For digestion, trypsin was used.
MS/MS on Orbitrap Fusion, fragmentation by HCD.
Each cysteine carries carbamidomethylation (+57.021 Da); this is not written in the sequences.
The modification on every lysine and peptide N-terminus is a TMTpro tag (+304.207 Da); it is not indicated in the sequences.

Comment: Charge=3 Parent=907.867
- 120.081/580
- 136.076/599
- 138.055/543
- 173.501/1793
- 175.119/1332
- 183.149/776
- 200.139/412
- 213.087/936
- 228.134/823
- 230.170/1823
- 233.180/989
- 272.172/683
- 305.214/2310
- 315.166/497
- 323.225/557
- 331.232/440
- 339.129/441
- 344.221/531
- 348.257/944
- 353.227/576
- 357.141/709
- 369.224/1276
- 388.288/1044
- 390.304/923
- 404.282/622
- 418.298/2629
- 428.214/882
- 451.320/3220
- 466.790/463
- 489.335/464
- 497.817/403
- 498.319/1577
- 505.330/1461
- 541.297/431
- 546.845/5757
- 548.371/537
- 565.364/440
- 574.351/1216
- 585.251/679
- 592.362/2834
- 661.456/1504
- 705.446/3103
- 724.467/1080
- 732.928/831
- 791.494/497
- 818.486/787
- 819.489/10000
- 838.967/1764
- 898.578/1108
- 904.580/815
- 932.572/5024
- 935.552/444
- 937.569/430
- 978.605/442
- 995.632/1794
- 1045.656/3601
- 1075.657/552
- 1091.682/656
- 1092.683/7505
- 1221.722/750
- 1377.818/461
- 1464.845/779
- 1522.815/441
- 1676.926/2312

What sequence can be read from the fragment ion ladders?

From precursor m/z 907.867 and charge 3+, the neutral mass comes to 2720.579 Da.

Series: y; read from: C-terminus; start: water plus a proton (19.018):
y1 175.119: +156.101 = R
y2 272.172: +97.053 = P
y3 369.224: +97.052 = P
y5 898.578: +529.354 = a gap that fits K(+304.21) + P (order open)
y6 995.632: +97.054 = P
y7 1092.683: +97.051 = P
y8 1221.722: +129.039 = E
y? 1377.818: +156.096 = a gap that fits R, or G + V (order open)
y? 1464.845: +87.027 = S
y? 1676.926: +212.081 = a gap that fits D + P (order open)
Beyond the last y ion, up to the whole peptide (MH+): 1044.66 = a gap, left open

b ions in order from the N-terminus, measured from a proton (1.007):
b1 418.298: +417.291 = L/I with the terminal +304.21
b2 505.330: +87.032 = S
b3 592.362: +87.032 = S
b4 705.446: +113.084 = L/I
b5 819.489: +114.043 = N
b6 932.572: +113.083 = L/I
b7 1045.656: +113.084 = L/I

Combined: LSSLNLL[gap 212.081]S[gap 156.096]EPP[gap 529.354]PPR. These steps give only the mass of each gap. Read L as L or I.

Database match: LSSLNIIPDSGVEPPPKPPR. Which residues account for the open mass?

Gap 212.081 -> PD (212.080)
Gap 156.096 -> GV (156.090)
Gap 529.354 -> PK[TMTpro] (529.355)
The peptide's calculated mass is 2720.572 Da.

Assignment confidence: near certain
Identified fragments: 175.119 y1, 272.172 y2, 369.224 y3, 898.578 y5, 995.632 y6, 498.319 y6(2+), 1092.683 y7, 546.845 y7(2+), 1221.722 y8, 1377.818 y10, 1464.845 y11, 732.928 y11(2+), 1676.926 y13, 838.967 y13(2+), 418.298 b1, 505.330 b2, 592.362 b3, 705.446 b4, 819.489 b5, 932.572 b6, 1045.656 b7, 978.605 y6-NH3, 1075.657 y7-NH3, 574.351 b3-H2O, 390.304 a1, 791.494 a5, 904.580 a6, 200.139 int LN-CO, 213.087 int PD, 228.134 int LN, 315.166 int SLN, 357.141 int PDSG, 585.251 int PDSGVE, 724.467 int PPPK, 305.214 cleaved tag